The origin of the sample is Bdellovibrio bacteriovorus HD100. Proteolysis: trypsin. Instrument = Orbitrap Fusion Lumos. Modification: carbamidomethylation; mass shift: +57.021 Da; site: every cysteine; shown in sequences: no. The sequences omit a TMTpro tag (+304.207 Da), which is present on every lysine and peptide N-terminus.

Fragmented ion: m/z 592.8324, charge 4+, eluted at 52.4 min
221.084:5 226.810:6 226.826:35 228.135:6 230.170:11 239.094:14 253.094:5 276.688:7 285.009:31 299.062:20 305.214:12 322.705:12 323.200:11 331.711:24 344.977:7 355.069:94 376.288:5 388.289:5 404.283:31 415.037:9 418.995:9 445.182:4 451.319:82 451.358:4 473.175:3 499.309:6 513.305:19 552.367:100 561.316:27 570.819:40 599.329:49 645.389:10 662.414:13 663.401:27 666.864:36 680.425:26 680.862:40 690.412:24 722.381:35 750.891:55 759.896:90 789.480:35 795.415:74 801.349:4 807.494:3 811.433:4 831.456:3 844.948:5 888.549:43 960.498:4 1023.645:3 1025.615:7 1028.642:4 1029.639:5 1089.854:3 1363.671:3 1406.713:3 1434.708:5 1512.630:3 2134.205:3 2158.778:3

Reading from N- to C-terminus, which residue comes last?
Lysine, i.e. K.

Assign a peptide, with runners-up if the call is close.
* VTGQVVHDGYTGAVQTK: 99%

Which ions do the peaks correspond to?
y1+ at 451.319, y2+ at 552.367, y2++ at 276.688, y3+ at 680.425, b1+ at 404.283, b4+ at 690.412, b5+ at 789.480, b6+ at 888.549, b7+ at 1025.615, b7++ at 513.305, b8++ at 570.819, b9++ at 599.329, b10++ at 680.862, b12++ at 759.896, b13++ at 795.415, b14++ at 844.948, y3-H2O+ at 662.414, y3-NH3+ at 663.401, y3-H2O++ at 331.711, b11-H2O++ at 722.381, b12-H2O++ at 750.891, a1+ at 376.288, int. QV at 228.135, int. HD at 253.094, int. HDGY at 473.175, intact tag at 305.214

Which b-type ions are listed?
b1, b4, b5, b6, b7, b8, b9, b10, b12, b13 and b14.

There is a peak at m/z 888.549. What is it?
m/z 888.549, ion b6+, the first 6 residues (VTGQVV), charge 1+.

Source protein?
Trypsin (Bd0629, Q6MQ55), residues 104 to 120.